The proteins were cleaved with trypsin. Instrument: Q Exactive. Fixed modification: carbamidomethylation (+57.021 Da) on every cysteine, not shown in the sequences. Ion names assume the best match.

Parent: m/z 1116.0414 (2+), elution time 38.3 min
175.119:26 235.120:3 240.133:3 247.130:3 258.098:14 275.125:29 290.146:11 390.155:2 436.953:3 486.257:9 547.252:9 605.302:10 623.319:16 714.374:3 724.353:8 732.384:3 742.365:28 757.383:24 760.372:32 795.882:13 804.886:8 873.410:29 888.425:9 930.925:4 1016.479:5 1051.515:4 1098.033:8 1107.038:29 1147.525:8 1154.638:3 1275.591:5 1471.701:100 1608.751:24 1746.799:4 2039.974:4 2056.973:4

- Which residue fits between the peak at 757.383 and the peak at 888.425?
  Measured gap 131.042 versus residue mass 131.040: a match to methionine (M).

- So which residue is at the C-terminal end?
  Arginine, i.e. R.

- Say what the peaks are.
  y1 (175.119) | y2 (290.146) | y5 (547.252) | y7 (757.383) | y8 (888.425) | y9 (1016.479) | y10 (1147.525) | y11 (1275.591) | y13 (1471.701) | y14 (1608.751) | y14^2 (804.886) | y15^2 (873.410) | y16^2 (930.925) | y18^2 (1051.515) | b4 (486.257) | b5 (623.319) | b6 (760.372) | b18 (2056.973) | y14-18^2 (795.882) | b2-18 (240.133) | b5-18 (605.302) | b6-18 (742.365) | a6 (732.384) | parent-18^2 (1107.038) | int HP (235.120) | int HH-28 (247.130) | int HH (275.125)

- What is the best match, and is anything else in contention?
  {"EKLN[+0.9840]HHPVQMQMPIGAEDR": "confident, 98%"}